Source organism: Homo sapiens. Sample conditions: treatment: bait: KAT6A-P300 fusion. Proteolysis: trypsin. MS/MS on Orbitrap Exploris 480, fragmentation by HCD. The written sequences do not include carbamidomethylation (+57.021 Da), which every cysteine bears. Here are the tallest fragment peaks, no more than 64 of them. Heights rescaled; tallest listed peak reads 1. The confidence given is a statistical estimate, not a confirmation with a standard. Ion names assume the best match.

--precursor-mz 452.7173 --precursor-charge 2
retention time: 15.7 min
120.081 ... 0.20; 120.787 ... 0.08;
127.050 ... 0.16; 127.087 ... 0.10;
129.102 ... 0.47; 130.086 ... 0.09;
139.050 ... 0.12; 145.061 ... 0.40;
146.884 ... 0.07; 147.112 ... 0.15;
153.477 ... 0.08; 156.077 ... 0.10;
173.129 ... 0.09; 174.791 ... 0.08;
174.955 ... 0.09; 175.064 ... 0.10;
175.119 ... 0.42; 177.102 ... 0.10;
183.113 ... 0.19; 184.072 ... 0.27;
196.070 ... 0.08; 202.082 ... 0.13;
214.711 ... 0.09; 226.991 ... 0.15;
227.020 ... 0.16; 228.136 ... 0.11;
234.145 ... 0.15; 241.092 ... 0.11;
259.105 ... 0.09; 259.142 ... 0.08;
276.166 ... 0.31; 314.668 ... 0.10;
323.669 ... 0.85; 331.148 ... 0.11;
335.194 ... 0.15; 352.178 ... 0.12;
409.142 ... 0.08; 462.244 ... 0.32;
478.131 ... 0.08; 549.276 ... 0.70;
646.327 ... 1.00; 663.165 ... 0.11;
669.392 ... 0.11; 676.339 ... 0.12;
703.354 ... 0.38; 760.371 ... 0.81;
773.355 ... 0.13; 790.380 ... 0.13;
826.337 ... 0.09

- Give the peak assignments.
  [(175.119, "y1"), (276.166, "y2"), (462.244, "y3"), (549.276, "y4"), (646.327, "y5"), (323.669, "y5^2"), (703.354, "y6"), (352.178, "y6^2"), (760.371, "y7"), (145.061, "b2"), (202.082, "b3"), (259.105, "b4"), (259.142, "y2-17"), (314.668, "y5-18^2"), (127.050, "b2-18"), (184.072, "b3-18"), (241.092, "b4-18")]

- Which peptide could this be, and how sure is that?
  GSGGPSWTR, 0.99